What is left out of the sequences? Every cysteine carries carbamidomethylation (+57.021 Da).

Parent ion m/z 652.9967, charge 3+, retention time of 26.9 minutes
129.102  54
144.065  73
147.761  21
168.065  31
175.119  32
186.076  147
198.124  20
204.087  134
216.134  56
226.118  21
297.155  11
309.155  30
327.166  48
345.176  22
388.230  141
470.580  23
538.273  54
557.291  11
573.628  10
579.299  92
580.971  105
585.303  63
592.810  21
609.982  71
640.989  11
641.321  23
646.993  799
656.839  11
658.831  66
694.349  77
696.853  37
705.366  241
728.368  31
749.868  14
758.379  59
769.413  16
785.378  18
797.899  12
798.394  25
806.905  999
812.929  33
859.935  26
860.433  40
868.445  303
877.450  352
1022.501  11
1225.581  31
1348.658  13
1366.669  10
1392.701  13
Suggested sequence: ESKPQAGT[HexNAc]ARPQDVNR, 0.35
Observed mass: 1955.968 Da
Peak assignments:
- 175.119: y_1+
- 198.124: int. PQ-CO
- 216.134: int. SK
- 226.118: int. PQ
- 297.155: int. PQA
- 327.166: b_3-H2O+
- 345.176: b_3+
- 388.230: y_3+
- 538.273: y_13+++
- 580.971: y_14+++
- 609.982: y_15+++
- 641.321: b_6+
- 646.993: parent-H2O+++
- 658.831: y_10++
- 694.349: y_11++
- 728.368: y_6+
- 749.868: y_12-NH3++
- 758.379: y_12++
- 785.378: b_13++
- 797.899: y_13-H2O++
- 798.394: y_13-NH3++
- 806.905: y_13++

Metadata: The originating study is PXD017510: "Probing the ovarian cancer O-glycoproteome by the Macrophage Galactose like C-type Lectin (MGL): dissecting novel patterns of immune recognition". The sample comes from Homo sapiens. Sample conditions: strain: OVCAR-3; material: secretome (conditioned culture medium); genotype: COSMC knockout (SimpleCell); medium: RPMI 1640 with 10% fetal calf serum; health: ovarian cancer; extract: VVA lectin weak affinity chromatography Tn-glycopeptide enrichment. The enzyme used for digestion was trypsin. Instrument = Orbitrap Fusion; fragmentation = HCD.